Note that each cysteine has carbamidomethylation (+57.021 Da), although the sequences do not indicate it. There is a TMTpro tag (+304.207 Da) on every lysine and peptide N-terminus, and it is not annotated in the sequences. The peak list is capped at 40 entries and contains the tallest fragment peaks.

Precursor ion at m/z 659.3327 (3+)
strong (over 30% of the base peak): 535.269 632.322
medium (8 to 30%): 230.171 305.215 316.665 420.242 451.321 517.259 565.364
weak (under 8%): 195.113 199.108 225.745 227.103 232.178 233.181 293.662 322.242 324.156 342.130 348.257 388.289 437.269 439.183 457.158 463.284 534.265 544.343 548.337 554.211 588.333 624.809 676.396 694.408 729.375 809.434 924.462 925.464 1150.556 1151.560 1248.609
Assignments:
451.321 → y1+
565.364 → y2+
694.408 → y3+
809.434 → y4+
924.462 → y5+
1150.556 → y7+
420.242 → b1+
535.269 → b2+
632.322 → b3+
729.375 → b4+
548.337 → y2-NH3+
676.396 → y3-H2O+
517.259 → b2-H2O+
195.113 → internal PP
199.108 → internal PE-CO
227.103 → internal PE
324.156 → internal PPE
342.130 → internal PED
439.183 → internal PPED
457.158 → internal PEDD
554.211 → internal PPEDD
305.215 → intact tag
925.464 → y5+ M+1
1151.560 → y7+ M+1
Putative IDs:
#1 DDPPPPEDDENK (prob. 99%)
Chemical formula: C72[13C]14H132N16[15N]4O32; Error: +4.8 ppm; Share of listed intensity explained: 83%; Backbone bonds with an ion: 10 of 11

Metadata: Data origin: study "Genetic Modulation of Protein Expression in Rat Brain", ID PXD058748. Species: Rattus norvegicus. The sample: material: whole brain. Digestion of the proteins employed trypsin. Acquired on Orbitrap Fusion with HCD.